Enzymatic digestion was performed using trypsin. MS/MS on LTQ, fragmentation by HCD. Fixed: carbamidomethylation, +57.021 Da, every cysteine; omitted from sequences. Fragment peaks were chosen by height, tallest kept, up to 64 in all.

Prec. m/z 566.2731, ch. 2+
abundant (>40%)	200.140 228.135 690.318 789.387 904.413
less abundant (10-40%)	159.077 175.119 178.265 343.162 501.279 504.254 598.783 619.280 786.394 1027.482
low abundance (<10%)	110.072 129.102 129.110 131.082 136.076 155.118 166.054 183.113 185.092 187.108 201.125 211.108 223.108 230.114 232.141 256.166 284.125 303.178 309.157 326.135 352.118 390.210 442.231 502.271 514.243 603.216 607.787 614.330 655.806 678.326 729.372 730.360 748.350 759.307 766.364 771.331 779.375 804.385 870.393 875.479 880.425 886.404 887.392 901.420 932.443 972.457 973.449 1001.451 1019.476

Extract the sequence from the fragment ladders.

Precursor (2+) at m/z 566.2731: neutral mass 1130.532 Da.

y series, C-terminal end first, starting from the mass of water plus a proton (19.018):
y1 175.119: +156.101 = R
y? 303.178: +128.059 = a gap consistent with Q, or A + G
y? 390.210: +87.032 = S
y? 504.254: +114.044 = N
y? 619.280: +115.026 = D
y? 690.318: +71.038 = A
y? 789.387: +99.069 = V
y? 904.413: +115.026 = D
From the final y ion to the whole peptide (MH+): 227.13 = a gap consistent with A + R, or L/I + N, or Q + V

b series, N-terminal end first, starting from the mass of a proton (1.007):
b2 228.135: +227.128 = a gap consistent with A + R, or L/I + N, or Q + V
b3 343.162: +115.027 = D
b4 442.231: +99.069 = V

Reading, N- to C-terminus: <227.128>DVADNS<128.059>R (unresolved stretches are given as masses).

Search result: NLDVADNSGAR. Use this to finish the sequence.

Gap 227.128 -> NL (227.127)
Gap 128.059 -> GA (128.059)
The peptide's calculated mass is 1130.532 Da.

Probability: 98%
Assignments: y1 (175.119) | a2 (200.140) | b2-NH3 (211.108) | b2 (228.135) | y3 (303.178) | b3-NH3 (326.135) | b3 (343.162) | y4 (390.210) | b4 (442.231) | y5 (504.254) | y6 (619.280) | y7 (690.318) | y8 (789.387) | y9-NH3 (887.392) | y9 (904.413)